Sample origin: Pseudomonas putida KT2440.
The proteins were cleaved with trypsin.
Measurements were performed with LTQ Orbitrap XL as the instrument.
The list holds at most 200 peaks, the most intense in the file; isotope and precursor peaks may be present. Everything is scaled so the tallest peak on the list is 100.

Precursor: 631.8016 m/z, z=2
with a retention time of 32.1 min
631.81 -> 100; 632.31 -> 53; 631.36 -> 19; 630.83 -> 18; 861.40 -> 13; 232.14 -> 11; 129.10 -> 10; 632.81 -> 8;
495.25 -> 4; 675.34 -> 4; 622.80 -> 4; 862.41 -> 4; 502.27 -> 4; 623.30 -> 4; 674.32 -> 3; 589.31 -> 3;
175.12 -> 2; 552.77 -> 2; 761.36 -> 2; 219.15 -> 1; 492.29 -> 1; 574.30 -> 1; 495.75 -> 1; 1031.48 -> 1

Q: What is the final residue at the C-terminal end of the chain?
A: Arginine, i.e. R.

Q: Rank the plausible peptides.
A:
1. TGDKGETGLGDGR (prob. 99%)

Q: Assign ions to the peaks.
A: 175.12 -> y1, 232.14 -> y2, 495.25 -> y10++, 495.75 -> y10++ 13C, 552.77 -> y11++, 574.30 -> y6, 622.80 -> parent-H2O++, 623.30 -> parent-H2O++ 13C, 675.34 -> y7, 861.40 -> y9, 862.41 -> y9 13C, 1031.48 -> b11

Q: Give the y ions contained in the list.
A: y1, y2, y6, y7, y9, y10 and y11.

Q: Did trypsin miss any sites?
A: n = 1; after K4.